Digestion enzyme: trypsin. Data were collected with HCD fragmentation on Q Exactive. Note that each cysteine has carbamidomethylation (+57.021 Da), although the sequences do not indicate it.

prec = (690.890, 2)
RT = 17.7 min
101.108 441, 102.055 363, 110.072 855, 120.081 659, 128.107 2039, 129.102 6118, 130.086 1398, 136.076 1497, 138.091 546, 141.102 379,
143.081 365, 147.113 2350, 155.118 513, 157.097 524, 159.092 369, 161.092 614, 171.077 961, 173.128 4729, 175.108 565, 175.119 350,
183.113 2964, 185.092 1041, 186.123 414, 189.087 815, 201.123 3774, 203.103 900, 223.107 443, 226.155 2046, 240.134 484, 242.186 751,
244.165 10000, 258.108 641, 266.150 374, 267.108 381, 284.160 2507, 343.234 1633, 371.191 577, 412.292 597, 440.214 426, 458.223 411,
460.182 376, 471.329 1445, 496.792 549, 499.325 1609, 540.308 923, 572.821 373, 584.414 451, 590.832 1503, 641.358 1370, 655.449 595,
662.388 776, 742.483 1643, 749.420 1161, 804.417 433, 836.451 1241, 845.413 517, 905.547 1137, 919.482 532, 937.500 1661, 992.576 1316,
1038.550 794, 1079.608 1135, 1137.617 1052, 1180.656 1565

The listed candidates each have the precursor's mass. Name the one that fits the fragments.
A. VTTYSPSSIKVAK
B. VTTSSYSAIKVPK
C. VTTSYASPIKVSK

B

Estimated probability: 0.99
Peak assignments: 147.11 (y1) | 244.17 (y2) | 343.23 (y3) | 471.33 (y4) | 584.41 (y5) | 655.45 (y6) | 742.48 (y7) | 905.55 (y8) | 992.58 (y9) | 496.79 (y9^2) | 1079.61 (y10) | 540.31 (y10^2) | 1180.66 (y11) | 590.83 (y11^2) | 641.36 (y12^2) | 201.12 (b2) | 1038.55 (b10) | 1137.62 (b11) | 129.10 (y1-H2O) | 130.09 (y1-NH3) | 226.16 (y2-H2O) | 183.11 (b2-H2O) | 284.16 (b3-H2O) | 371.19 (b4-H2O) | 458.22 (b5-H2O) | 173.13 (a2) | 161.09 (int TS-CO) | 171.08 (int TS-H2O) | 175.11 (int TT-CO) | 185.09 (int TT-H2O) | 189.09 (int TS) | 203.10 (int TT) | 242.19 (int IK) | 412.29 (int AIKV) | 101.11 (Imm-K) | 136.08 (Imm-Y)